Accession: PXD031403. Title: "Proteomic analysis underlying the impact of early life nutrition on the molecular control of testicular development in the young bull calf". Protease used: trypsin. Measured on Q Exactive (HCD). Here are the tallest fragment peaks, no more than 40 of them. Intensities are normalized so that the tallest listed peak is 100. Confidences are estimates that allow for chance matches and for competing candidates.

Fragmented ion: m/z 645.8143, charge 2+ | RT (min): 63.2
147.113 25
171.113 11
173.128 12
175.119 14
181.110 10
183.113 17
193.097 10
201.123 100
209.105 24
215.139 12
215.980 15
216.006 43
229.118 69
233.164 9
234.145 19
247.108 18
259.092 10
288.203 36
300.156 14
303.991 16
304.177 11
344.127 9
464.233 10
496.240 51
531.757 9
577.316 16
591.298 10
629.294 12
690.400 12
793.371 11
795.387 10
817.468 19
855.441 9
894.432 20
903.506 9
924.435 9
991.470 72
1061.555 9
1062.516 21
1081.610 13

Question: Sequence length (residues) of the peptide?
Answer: 11 amino acid residues.

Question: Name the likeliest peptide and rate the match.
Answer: DLAPTW(ox)EDLSK
Certainty: very likely, 90%

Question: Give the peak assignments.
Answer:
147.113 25 y1
171.113 11 unknown
173.128 12 unknown
175.119 14 unknown
181.110 10 unknown
183.113 17 unknown
193.097 10 unknown
201.123 100 a2
209.105 24 unknown
215.139 12 unknown
215.980 15 unknown
216.006 43 unknown
229.118 69 b2
233.164 9 unknown
234.145 19 y2
247.108 18 unknown
259.092 10 unknown
288.203 36 unknown
300.156 14 b3
303.991 16 unknown
304.177 11 unknown
344.127 9 unknown
464.233 10 unknown
496.240 51 y8 2+
531.757 9 y9 2+
577.316 16 unknown
591.298 10 y5
629.294 12 unknown
690.400 12 unknown
793.371 11 y6
795.387 10 unknown
817.468 19 unknown
855.441 9 unknown
894.432 20 unknown
903.506 9 unknown
924.435 9 unknown
991.470 72 y8
1061.555 9 unknown
1062.516 21 y9
1081.610 13 unknown

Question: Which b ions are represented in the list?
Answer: b2 and b3.

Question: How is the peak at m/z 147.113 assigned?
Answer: mz=147.113; ion=y1; description=the last residue (K), charge 1+